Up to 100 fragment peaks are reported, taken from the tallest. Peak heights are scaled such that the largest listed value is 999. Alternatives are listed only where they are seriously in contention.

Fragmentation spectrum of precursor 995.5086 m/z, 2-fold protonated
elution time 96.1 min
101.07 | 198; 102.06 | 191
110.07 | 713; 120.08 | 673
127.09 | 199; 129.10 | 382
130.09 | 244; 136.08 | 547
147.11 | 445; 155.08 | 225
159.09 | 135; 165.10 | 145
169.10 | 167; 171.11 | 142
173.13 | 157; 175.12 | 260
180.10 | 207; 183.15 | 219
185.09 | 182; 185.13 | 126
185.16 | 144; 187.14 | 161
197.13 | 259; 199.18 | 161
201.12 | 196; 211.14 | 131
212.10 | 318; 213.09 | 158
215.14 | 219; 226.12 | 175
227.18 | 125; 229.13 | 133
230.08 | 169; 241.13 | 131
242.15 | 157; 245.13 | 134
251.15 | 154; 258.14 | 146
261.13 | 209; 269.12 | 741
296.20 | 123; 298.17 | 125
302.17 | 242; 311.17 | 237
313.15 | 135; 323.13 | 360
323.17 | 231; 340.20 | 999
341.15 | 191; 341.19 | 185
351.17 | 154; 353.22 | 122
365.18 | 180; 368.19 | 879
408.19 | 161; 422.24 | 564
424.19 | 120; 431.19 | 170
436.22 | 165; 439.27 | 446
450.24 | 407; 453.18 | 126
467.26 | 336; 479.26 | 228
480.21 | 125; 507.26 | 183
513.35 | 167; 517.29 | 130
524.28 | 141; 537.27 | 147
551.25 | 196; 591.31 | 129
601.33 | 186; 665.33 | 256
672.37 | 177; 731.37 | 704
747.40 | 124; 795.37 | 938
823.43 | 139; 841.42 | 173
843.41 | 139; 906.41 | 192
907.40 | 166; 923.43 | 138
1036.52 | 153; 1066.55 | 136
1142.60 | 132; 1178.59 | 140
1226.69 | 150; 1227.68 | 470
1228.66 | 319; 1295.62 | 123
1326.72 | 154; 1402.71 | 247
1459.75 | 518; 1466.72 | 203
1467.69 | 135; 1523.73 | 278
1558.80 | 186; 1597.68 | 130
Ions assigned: 147.11 = y1, 365.18 = y3, 480.21 = y4, 551.25 = y5, 795.37 = y7, 923.43 = y8, 1036.52 = y9, 1466.72 = y13, 155.08 = b2, 269.12 = b3, 368.19 = b4, 467.26 = b5, 524.28 = b6, 841.42 = b9, 129.10 = y1-H2O, 130.09 = y1-NH3, 731.37 = y7-CH4SO, 1459.75 = y14-CH4SO, 351.17 = b4-NH3, 450.24 = b5-NH3, 127.09 = a2, 241.13 = a3, 340.20 = a4, 439.27 = a5, 311.17 = PNV internal, 353.22 = VVGP internal, 431.19 = PFAD internal, 672.37 = PYGLLQ internal, 101.07 = Q immonium, 120.08 = F immonium, 136.08 = Y immonium
Likeliest peptide: GPNVVGPYGLLQPFADAM[+15.9949]K
Match probability: 99%
Next best: none in contention
Precursor mass error: -0.2 ppm
Intensity explained: 46%
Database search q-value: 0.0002
Protein match: NADH-ubiquinone oxidoreductase chain 1 (MT-ND1, P03886)
Location: 36-54
Stretches of unproven order: G1-P2, P7-G9, P13-F14, A17-M18

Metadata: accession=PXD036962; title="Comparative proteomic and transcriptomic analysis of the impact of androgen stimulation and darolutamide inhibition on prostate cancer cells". The sample analysed here came from Homo sapiens. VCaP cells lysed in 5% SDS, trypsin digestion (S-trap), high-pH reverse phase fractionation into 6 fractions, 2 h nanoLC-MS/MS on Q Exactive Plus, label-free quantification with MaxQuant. Sample conditions: strain: VCaP; material: prostate cancer cell line. The digest was prepared with trypsin. Data were collected with HCD fragmentation on Q Exactive Plus.